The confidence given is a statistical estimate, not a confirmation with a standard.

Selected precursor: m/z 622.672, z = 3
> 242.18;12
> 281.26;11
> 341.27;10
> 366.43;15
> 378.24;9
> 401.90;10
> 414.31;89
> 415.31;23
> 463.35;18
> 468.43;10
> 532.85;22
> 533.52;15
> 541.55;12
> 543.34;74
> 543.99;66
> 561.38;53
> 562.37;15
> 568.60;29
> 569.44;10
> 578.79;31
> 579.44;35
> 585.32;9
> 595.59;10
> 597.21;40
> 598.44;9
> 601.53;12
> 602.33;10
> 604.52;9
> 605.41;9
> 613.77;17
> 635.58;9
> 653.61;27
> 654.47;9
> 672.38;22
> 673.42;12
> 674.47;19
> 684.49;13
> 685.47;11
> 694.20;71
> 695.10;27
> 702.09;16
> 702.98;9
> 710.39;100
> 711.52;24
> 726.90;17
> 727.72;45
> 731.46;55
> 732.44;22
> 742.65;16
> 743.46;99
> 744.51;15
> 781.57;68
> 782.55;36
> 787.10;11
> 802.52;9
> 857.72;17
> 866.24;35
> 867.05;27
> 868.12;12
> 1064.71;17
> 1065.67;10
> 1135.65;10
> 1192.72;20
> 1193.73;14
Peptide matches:
#1 LGLVDVLAPDAAGLM[Oxidation]PAAR - very strong
Modified residues: oxidation on M15
Calculated mass: 1865.0081 Da
Matched intensity: 55%
Interpreted peaks: y5++ 281.26; y7++ 366.43; y8++ 401.90; y4 414.31; y4 13C 415.31; b11++ 532.85; y11++ or y5-H2O 543.34; y5 561.38; y5 13C 562.37; b12++ 568.60; y12++ 578.79; b13++ 597.21; y13++ 635.58; b14++ 653.61; y6 674.47; b7 710.39; b7 13C 711.52; b15++ 726.90; y7 731.46; y7 13C 732.44; y15++ 742.65; b8 781.57; b8 13C 782.55; y8 802.52; b11 1064.71; b11 13C 1065.67; b12 1135.65; b13 1192.72; b13 13C 1193.73

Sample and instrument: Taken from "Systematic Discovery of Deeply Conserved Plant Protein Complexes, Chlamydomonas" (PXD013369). Taxon: Chlamydomonas reinhardtii. The sample: run type: fraction series; strain: UTEX 2337 (cell wall-less); material: whole cells; extract: nuclear extract (CelLytic PN kit); method: size exclusion fractionation (BioSep-SEC-s4000), Orbitrap Fusion; fraction: 34. The protease here was trypsin. Fragments were measured at unit resolution, so match them within 0.5 m/z.